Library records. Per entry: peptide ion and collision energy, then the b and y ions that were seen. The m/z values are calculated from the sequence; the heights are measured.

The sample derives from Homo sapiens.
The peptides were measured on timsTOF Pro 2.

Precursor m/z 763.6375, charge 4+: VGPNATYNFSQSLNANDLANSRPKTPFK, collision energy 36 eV
368.193 35 b4
391.234 99 y3
439.230 85 b5
703.341 14 b7
717.429 21 y6
744.402 95 y13(2+)
779.920 48 y14(2+)
817.384 73 b8
836.942 47 y15(2+)
893.484 100 y16(2+)
937.000 21 y17(2+)
964.452 28 b9
1001.029 55 y18(2+)
1044.545 39 y19(2+)
1051.484 60 b10
1074.605 39 y9
1118.079 77 y20(2+)
1145.643 26 y10
1175.101 59 y21(2+)
1258.727 64 y11
1266.575 44 b12

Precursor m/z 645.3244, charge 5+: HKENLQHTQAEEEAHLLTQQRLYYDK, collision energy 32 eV
311.669 65 b5(2+)
375.698 45 b6(2+)
395.204 56 b3
425.203 40 y3
444.228 61 b7(2+)
493.259 22 y7(2+)
558.781 48 b9(2+)
588.266 64 y4
594.299 44 b10(2+)
607.812 43 y9(2+)
622.331 43 b5
664.354 45 y10(2+)
720.896 73 y11(2+)
723.342 49 b12(2+)
787.863 46 b13(2+)
789.425 59 y12(2+)
823.382 100 b14(2+)
857.452 40 y6
887.448 46 b7
889.465 51 y14(2+)
1054.026 38 y17(2+)
1113.569 20 y8
1168.579 23 y19(2+)
1214.616 28 y9

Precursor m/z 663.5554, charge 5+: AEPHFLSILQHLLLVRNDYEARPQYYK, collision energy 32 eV
435.199 42 b4
463.248 100 y7(2+)
568.809 71 b10(2+)
582.267 97 b5
609.301 68 y9(2+)
637.338 67 b11(2+)
693.880 65 b12(2+)
695.351 44 b6
698.351 86 y5
782.383 46 b7
895.467 8 b8
907.963 84 y14(2+)
925.489 15 y7
964.505 54 y15(2+)
1008.551 84 b9
1021.047 65 y16(2+)
1089.576 89 y17(2+)
1136.610 58 b10
1217.595 40 y9
1446.665 53 y11

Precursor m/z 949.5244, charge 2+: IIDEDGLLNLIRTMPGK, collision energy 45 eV
227.175 61 b2
301.187 68 y3
342.202 78 b3
432.228 59 y4
471.245 41 b4
533.275 47 y5
586.272 62 b5
643.293 49 b6
689.376 60 y6
756.377 51 b7
802.460 31 y7
869.461 49 b8
915.544 32 y8
983.504 30 b9
1029.587 53 y9
1096.589 42 b10
1142.671 10 y10
1312.777 30 y12
1365.774 60 b12
1427.804 100 y13
1597.862 35 b14
1671.873 58 y15

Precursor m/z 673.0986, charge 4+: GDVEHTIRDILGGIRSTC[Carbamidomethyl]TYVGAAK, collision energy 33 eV
272.124 72 b3
346.208 42 y4
401.167 33 b4
512.246 89 b9(2+)
538.226 46 b5
568.788 67 b10(2+)
608.340 86 y6
625.330 73 b11(2+)
663.845 76 y12(2+)
682.352 27 b13(2+)
692.356 73 y13(2+)
720.867 81 y14(2+)
777.409 82 y15(2+)
816.944 7 b15(2+)
833.951 100 y16(2+)
860.460 69 b16(2+)
869.419 36 y8
891.464 48 y17(2+)
1041.523 87 b19(2+)
1057.498 44 y10
1123.055 54 b20(2+)

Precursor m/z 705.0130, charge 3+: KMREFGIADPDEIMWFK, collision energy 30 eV
431.734 42 b7(2+)
467.252 36 b8(2+)
480.261 28 y3
524.766 100 b9(2+)
533.257 81 y8(2+)
573.292 39 b10(2+)
590.771 41 y9(2+)
611.301 31 y4
630.806 42 b11(2+)
695.327 30 b12(2+)
751.869 29 b13(2+)
853.428 6 y6
862.460 26 b7
933.497 21 b8
968.455 15 y7
983.963 35 b16(2+)
992.968 35 y16(2+)
1048.524 18 b9
1065.507 43 y8
1180.534 13 y9
1251.571 36 y10